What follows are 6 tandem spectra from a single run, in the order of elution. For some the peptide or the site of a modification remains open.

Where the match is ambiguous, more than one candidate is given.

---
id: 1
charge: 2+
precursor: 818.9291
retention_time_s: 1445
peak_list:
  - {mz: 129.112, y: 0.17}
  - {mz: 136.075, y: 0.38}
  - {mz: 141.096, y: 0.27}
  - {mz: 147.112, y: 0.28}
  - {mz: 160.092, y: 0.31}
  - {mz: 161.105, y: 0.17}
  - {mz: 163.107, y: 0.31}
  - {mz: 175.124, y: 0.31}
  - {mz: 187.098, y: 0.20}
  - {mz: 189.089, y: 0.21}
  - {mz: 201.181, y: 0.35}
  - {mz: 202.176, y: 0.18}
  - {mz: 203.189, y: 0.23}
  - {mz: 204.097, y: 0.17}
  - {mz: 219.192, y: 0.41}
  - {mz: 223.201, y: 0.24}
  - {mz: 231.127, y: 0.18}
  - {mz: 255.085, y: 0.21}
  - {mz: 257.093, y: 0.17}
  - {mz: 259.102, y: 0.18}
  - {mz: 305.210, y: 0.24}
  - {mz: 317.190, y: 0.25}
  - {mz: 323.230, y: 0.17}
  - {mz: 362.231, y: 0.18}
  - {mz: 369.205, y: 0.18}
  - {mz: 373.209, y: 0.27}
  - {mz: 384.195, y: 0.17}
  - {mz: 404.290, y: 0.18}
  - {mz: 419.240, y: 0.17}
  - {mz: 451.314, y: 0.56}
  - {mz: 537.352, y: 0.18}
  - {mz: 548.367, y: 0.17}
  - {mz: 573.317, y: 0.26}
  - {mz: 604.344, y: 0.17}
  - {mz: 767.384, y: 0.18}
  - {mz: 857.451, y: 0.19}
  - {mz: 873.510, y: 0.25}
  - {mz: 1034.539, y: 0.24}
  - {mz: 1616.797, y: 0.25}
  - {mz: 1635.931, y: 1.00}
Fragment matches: -
Rank 1: unidentified

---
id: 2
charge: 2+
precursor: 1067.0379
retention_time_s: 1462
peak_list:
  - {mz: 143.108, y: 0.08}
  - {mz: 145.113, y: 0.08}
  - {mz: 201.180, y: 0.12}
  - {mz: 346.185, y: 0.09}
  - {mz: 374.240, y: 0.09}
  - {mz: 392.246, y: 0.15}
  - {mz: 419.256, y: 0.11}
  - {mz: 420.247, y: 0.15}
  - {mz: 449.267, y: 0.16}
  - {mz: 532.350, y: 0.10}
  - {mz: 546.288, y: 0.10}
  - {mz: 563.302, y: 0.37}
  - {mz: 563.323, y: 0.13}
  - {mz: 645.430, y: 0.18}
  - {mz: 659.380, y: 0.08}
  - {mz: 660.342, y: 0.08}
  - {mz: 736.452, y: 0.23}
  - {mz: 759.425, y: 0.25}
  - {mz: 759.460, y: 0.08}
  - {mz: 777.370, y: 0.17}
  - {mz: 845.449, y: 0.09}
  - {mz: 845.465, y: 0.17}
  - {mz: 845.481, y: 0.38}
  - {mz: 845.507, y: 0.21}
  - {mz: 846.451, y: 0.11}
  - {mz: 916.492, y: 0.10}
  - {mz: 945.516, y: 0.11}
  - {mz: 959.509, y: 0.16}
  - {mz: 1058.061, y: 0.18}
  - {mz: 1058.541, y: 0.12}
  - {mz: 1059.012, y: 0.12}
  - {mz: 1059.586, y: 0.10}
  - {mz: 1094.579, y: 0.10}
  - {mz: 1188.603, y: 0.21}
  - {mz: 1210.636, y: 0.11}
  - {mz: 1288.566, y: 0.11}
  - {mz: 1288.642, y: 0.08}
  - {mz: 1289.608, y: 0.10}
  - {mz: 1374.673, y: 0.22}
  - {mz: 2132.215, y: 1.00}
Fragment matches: -
Rank 1: unknown

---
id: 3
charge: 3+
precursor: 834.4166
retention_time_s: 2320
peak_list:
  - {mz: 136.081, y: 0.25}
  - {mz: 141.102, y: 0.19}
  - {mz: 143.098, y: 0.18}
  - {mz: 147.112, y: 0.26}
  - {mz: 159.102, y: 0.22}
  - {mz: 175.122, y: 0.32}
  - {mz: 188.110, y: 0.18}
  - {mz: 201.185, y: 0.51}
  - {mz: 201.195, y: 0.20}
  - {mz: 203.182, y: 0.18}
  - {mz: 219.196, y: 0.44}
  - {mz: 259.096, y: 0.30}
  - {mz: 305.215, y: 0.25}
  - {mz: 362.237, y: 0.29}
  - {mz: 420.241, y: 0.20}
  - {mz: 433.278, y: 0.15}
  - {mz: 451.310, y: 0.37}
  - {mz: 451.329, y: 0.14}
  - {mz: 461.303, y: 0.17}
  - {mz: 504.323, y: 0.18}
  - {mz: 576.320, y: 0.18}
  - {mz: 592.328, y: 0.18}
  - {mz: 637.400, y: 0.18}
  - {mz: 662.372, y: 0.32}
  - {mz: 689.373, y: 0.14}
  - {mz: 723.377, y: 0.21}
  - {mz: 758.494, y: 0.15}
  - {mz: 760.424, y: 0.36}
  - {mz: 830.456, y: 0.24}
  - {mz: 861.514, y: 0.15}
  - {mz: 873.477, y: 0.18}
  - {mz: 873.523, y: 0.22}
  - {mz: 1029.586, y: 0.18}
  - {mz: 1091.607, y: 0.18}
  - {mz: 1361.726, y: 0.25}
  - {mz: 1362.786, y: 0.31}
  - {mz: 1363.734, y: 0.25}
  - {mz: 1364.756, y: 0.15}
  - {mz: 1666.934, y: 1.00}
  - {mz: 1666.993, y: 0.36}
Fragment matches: -
Rank 1: unassigned

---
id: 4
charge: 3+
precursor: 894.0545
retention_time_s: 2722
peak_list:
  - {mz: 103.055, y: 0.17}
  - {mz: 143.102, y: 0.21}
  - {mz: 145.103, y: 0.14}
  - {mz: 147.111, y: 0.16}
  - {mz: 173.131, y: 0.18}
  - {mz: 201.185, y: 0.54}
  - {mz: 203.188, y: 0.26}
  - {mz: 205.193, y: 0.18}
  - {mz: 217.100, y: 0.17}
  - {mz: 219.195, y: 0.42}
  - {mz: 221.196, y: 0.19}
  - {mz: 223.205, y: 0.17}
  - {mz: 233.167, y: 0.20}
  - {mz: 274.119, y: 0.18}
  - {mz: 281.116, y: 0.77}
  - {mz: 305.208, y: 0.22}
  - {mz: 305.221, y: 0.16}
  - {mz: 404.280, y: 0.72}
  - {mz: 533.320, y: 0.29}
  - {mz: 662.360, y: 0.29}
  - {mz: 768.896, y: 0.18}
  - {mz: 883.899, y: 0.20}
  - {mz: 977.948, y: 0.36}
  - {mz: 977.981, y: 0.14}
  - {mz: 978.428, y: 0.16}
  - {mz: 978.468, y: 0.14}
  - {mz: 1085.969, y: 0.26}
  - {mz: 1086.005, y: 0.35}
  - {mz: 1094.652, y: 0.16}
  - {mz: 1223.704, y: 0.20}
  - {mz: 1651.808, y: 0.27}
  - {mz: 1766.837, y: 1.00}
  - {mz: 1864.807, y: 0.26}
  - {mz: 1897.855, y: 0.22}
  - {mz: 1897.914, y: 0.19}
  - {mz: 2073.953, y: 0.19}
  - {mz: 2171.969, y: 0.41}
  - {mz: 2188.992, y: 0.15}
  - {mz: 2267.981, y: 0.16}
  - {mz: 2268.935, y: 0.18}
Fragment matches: -
Rank 1: no peptide assigned

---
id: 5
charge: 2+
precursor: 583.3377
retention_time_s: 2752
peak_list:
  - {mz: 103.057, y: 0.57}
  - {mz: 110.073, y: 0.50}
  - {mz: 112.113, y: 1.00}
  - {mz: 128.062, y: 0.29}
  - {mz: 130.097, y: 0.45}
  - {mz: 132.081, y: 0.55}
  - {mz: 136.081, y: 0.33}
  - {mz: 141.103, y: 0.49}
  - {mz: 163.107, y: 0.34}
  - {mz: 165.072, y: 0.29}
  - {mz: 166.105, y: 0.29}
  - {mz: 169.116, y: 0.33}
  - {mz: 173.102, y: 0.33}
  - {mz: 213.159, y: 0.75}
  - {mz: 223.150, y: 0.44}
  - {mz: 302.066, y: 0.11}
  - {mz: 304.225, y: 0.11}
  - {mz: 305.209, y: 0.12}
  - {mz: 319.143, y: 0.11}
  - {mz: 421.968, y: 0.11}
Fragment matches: -
Rank 1: no reliable match

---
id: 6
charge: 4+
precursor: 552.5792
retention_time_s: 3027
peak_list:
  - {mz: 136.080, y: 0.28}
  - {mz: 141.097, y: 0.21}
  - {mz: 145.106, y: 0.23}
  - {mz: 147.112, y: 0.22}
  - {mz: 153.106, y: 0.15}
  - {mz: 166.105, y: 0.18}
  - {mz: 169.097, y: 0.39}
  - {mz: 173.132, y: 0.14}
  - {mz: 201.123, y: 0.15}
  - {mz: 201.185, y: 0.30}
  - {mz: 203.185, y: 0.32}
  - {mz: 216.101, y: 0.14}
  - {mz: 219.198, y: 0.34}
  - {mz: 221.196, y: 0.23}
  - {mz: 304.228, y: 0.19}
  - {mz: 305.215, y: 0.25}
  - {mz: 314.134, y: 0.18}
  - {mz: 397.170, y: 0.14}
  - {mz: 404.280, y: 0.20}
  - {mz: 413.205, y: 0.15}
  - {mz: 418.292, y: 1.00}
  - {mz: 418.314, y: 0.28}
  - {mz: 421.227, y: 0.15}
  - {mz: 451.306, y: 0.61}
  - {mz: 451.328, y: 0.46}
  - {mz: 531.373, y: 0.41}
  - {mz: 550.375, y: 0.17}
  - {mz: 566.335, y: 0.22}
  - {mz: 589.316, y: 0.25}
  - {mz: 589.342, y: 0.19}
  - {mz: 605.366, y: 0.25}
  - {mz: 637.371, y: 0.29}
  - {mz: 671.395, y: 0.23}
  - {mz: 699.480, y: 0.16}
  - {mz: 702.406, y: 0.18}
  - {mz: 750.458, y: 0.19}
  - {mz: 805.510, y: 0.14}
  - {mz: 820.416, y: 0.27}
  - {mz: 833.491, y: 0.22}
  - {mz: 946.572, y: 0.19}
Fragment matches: -
Rank 1: unidentified

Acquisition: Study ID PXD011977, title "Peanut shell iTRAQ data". Material from Arachis hypogaea was analysed. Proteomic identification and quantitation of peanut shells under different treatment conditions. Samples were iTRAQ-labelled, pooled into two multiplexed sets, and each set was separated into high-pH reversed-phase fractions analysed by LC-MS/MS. Recorded for this sample: run type: fraction series; material: shell; extract: high-pH reversed-phase peptide fraction; itraq channels: mixed treatment conditions. Proteins were proteolysed with trypsin. Spectra from TripleTOF 5600.